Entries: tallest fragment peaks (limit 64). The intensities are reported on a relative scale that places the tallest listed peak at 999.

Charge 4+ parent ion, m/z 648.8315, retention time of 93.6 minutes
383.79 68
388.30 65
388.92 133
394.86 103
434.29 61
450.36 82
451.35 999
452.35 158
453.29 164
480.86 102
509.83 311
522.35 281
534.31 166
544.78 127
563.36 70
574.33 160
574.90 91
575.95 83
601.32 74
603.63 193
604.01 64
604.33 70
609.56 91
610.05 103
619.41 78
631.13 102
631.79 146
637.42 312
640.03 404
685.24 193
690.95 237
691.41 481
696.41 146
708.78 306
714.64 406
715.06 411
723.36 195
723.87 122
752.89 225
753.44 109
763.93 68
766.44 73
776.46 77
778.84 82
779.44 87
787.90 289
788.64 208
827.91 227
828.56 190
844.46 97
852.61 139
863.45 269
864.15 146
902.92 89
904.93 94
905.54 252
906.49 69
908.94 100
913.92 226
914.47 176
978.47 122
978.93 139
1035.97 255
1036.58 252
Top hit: (+304.21)-TQLEELEDELQATEDAK(+304.21), carrying a sodium ion in place of a proton (+21.982 Da) at an undetermined site
Conf.: 90%
Precursor neutral mass: 2591.297 Da
Ion assignments:
- 394.86: y4^2
- 434.29: y1-NH3
- 451.35: y1
- 452.35: y1+i
- 480.86: y6^2
- 509.83: b6^2
- 522.35: y2
- 534.31: b2
- 544.78: y7^2
- 601.32: y8^2
- 631.79: b8^2
- 637.42: y3
- 696.41: b9^2
- 723.36: y10^2
- 752.89: b10^2
- 776.46: b4
- 787.90: y11^2
- 844.46: y12^2
- 852.61: b12^2
- 902.92: b13^2
- 905.54: b5
- 906.49: b5+i
- 908.94: y13^2
- 978.47: b14^2
- 1035.97: b15^2

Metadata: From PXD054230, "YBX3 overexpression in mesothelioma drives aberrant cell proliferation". In terms of species, the sample is from Homo sapiens. Sample details: material: cultured cells; mixed conditions: mesothelioma patient-derived cell lines 7T, 8T, 13T and healthy primary control cells. Proteolytic enzyme: trypsin. Instrument: Orbitrap Fusion Lumos (fragmentation by CID). Expect fragment mass errors of up to 0.5 m/z.